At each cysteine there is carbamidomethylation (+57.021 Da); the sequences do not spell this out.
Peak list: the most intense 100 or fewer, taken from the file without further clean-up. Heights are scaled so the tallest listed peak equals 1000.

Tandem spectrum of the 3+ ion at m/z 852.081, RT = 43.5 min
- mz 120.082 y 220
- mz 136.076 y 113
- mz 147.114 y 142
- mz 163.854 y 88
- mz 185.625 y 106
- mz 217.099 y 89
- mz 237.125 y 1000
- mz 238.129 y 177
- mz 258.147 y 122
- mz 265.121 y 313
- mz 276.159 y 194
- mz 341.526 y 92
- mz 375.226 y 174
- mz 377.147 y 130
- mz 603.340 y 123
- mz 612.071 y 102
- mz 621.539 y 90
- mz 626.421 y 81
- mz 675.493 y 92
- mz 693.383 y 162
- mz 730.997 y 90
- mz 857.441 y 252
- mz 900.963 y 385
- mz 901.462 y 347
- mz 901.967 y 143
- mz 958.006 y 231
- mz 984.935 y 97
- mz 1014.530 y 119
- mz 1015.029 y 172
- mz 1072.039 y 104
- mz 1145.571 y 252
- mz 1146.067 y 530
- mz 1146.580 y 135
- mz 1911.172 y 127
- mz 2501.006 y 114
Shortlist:
* TYFDNLSVDDAPKRDVDEVVEK - 0.90
PTMs: none; Molecular formula: C111H172N28O41; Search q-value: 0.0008; Source protein: Kinesin-like protein KIF20B isoform X1 (LOC113499871, A0A7E5W7P1); Order taken from the database: T1-Y2, N5-L6, V8-D17, E18-V19
Assignments:
- 147.114: y(1)
- 276.159: y(2)
- 375.226: y(3)
- 603.340: y(5)
- 857.441: y(15)(2+)
- 900.963: y(16)(2+)
- 1014.530: y(18)(2+)
- 1072.039: y(19)(2+)
- 1145.571: y(20)(2+)
- 265.121: b(2)
- 258.147: y(2)-H2O
- 237.125: a(2)
- 377.147: int(FDN)
- 120.082: immonium F
- 136.076: immonium Y
- 238.129: a(2) M+1
- 901.462: y(16)(2+) M+1
- 901.967: y(16)(2+) M+2
- 1015.029: y(18)(2+) M+1
- 1146.067: y(20)(2+) M+1

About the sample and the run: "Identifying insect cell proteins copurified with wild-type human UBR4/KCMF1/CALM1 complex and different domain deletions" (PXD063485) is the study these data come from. This sample is of Trichoplusia ni origin. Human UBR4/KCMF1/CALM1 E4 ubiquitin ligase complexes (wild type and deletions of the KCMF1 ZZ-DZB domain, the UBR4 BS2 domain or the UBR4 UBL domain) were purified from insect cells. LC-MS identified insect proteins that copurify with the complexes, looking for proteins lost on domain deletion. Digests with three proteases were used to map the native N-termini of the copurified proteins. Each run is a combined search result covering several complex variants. Sample conditions: strain: High Five cells; material: purified recombinant human UBR4/KCMF1/CALM1 complex with copurified insect proteins; extract: HisTrap affinity and size-exclusion purification. The proteins were cleaved with trypsin. The peptide ions were fragmented by HCD; the mass spectrometer was Orbitrap Exploris 480.